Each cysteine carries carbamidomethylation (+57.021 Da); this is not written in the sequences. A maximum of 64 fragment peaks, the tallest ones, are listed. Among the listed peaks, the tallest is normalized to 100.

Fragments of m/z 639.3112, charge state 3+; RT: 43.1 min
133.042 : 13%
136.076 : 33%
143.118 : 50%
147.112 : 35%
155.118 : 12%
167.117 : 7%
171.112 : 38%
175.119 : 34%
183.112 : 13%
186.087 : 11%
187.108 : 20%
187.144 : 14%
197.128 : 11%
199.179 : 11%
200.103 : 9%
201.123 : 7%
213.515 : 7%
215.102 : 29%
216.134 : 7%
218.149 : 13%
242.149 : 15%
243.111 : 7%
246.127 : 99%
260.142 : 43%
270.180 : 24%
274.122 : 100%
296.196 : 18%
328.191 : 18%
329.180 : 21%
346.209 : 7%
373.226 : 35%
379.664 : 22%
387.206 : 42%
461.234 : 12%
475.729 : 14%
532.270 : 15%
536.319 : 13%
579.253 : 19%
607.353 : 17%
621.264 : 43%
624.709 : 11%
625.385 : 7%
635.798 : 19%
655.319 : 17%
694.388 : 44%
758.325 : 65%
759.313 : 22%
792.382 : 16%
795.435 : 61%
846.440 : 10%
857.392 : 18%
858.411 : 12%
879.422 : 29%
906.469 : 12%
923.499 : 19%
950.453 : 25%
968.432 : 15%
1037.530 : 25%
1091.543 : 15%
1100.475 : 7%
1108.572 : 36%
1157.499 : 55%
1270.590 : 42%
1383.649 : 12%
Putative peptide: MKICILGDQVHCDQAK
P(correct): 99%
Chemical formula: C79H134N24O25S3; Calculated monoisotopic mass: 1914.9114 Da; Matched intensity: 34%; Cleavages seen: 12 of 15; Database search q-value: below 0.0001; Protein's organism: Dreissena polymorpha; Stretches of unproven order: M1-K2, C4-I5, D8-Q9
Peak annotations:
ion	m/z
y1	147.112
y2	218.149
y3	346.209
y4	461.234
y5	621.264
y6	758.325
y6++	379.664
y7	857.392
y9	1100.475
y10	1157.499
y10++	579.253
y11	1270.590
y11++	635.798
b2	260.142
b3	373.226
y2-NH3	201.123
y3-NH3	329.180
y8-NH3	968.432
internal-ICI	387.206
imm(C(cam))	133.042

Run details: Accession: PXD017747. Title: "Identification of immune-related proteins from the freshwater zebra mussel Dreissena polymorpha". Species sampled: Dreissena polymorpha. Proteins were cut into peptides with trypsin. The spectra were recorded on Q Exactive HF.